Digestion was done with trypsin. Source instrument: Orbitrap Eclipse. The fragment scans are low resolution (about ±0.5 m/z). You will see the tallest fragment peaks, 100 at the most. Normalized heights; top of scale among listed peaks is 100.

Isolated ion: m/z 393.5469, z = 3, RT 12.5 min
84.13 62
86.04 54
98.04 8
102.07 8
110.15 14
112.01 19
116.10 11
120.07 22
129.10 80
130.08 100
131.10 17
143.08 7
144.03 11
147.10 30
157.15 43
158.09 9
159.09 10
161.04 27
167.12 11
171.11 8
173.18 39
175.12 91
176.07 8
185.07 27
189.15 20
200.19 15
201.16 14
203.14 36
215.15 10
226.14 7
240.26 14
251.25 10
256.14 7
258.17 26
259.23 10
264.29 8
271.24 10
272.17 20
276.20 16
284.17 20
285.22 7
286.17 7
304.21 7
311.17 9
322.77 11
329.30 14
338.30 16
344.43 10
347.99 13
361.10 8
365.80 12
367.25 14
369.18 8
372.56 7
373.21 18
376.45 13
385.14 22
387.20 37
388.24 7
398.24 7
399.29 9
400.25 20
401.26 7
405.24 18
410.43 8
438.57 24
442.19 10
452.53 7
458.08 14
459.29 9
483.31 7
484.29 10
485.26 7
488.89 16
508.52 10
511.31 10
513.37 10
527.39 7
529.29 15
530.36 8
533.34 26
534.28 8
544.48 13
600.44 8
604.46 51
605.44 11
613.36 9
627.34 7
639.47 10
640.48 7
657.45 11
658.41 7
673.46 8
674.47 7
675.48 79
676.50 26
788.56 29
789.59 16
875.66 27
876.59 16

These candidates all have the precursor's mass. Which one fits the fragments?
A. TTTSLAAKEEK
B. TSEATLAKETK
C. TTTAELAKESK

Answer: A
Per candidate, the matched b and y ions number 14 for A, 4 for B and 8 for C.

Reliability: very high
Fragment assignments:
175.12: a2
129.10: y1-18
675.48: y6
86.04: imm. L/I
604.46: y5
203.14: b2
147.10: y1
788.56: y7
875.66: y8
533.34: y4
676.50: y6 13C
438.57: y8^2
405.24: y3
276.20: y2
338.30: y6^2
876.59: y8 13C
488.89: y9^2
789.59: y7 13C
605.44: y5 13C
534.28: y4 13C
452.53: b9^2
286.17: b3-18
304.21: b3